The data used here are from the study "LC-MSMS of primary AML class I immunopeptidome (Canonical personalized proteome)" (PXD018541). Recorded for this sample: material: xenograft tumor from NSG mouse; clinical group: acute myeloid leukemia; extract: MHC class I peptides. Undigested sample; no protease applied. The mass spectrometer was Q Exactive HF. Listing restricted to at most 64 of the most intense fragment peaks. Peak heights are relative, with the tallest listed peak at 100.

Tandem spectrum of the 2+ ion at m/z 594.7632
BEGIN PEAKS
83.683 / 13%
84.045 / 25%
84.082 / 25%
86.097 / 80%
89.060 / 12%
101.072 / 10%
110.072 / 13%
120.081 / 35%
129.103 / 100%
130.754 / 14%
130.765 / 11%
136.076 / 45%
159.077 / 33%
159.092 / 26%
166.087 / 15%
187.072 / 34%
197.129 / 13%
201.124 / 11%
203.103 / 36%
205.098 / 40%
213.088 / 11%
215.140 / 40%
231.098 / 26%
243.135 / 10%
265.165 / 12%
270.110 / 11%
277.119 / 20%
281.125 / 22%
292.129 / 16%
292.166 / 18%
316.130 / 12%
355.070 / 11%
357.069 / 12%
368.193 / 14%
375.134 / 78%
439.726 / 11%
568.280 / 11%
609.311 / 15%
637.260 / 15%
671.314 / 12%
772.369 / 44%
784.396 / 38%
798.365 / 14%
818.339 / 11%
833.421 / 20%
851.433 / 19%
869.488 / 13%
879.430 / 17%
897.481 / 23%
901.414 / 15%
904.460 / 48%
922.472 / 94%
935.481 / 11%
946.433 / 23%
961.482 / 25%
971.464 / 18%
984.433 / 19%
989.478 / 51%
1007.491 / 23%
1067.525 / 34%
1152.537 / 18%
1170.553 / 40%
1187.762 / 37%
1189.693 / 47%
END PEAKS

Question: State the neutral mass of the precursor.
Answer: Multiplying (m/z − 1.00728) by 2 gives a neutral mass of 1187.512 Da.

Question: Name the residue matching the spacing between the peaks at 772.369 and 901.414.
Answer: The residue mass of glutamate (E) is 129.043, which matches the gap of 129.045.

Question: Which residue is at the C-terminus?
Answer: Tryptophan, i.e. W.

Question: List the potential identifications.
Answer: GETEYKFEW
Confidence: confident
Alternatives: none

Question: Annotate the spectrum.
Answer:
Imm-E-H2O	84.045
Imm-K-NH3	84.082
Imm-F	120.081
Imm-Y	136.076
a2	159.077
Imm-W	159.092
b2	187.072
y1	205.098
b3-H2O	270.110
y2-H2O	316.130
y4	609.311
y5	772.369
y6	901.414
b8	984.433

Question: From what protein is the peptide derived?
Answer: Corepressor interacting with RBPJ 1 (CIR1, Q86X95), residues 90 to 98.